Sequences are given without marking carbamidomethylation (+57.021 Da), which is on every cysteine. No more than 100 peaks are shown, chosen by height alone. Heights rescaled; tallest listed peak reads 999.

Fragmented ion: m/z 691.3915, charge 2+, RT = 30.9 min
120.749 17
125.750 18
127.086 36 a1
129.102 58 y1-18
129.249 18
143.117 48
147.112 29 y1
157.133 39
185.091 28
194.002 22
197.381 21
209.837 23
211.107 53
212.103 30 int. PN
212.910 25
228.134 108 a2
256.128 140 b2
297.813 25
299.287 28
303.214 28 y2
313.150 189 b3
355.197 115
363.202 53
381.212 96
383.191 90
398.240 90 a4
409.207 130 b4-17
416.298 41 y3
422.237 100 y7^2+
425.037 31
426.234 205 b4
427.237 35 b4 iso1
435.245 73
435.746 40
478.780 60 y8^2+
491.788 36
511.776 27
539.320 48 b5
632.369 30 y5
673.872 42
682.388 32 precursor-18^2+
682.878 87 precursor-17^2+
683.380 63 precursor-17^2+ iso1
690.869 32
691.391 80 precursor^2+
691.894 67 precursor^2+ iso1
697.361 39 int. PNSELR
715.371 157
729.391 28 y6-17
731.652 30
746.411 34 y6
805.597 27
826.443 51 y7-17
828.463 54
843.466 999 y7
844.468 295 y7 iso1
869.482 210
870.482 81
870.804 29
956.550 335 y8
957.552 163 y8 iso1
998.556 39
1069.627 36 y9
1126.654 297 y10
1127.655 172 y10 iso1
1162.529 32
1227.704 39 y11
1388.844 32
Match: (+26)-QTGILPNSELRK
Posterior probability: 90%
Monoisotopic mass: 1380.7725 Da | Bonds covered: 10 of 11 | Protein match: SusC-like TonB-dependent receptor (Fjoh_0403, A5FMY7) | Protein's organism: Flavobacterium johnsoniae | Neutral mass: 1380.768 Da

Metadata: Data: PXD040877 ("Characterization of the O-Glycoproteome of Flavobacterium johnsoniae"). The sample is from Flavobacterium johnsoniae UW101. The sample: strain: UW101; extract: SDS-PAGE gel bands, trypsin digest. The proteins had been digested by trypsin. The instrument in this experiment was Orbitrap Fusion Lumos.